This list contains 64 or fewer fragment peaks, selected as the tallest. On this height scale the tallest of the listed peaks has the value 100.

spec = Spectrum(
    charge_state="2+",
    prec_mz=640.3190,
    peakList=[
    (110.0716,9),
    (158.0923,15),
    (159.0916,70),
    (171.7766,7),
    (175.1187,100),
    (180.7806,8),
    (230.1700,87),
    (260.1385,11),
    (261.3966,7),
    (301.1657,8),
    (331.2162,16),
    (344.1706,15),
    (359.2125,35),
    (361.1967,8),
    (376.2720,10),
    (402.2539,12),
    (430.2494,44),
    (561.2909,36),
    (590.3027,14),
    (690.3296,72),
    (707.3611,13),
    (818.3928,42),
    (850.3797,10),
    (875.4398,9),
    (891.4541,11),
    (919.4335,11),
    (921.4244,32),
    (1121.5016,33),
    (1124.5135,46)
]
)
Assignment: [+229.1629]-EAMEQTWR (0.99)
Mods: a TMT 6/10/11-plex tag on the N-terminus
Error: +0.4 ppm
Explained intensity: 78%
Bond coverage: 7 of 7
Peptide ends: one end was not made by the enzyme
Residues the ladder does not order: none
Peak labels:
175.1187: y1
361.1967: y2
590.3027: y4
850.3797: y6
921.4244: y7
359.2125: b1
430.2494: b2
561.2909: b3
690.3296: b4
818.3928: b5
919.4335: b6
158.0923: y1-NH3
344.1706: y2-NH3
331.2162: a1
402.2539: a2
159.0916: immonium W
230.1700: cleaved tag

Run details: The sample was obtained from Homo sapiens. Sample conditions: material: lysate mix of HEK293, K-562, HepG2 cells and placenta; method: kinobeads pull-down, TMT labelled. Protease: trypsin.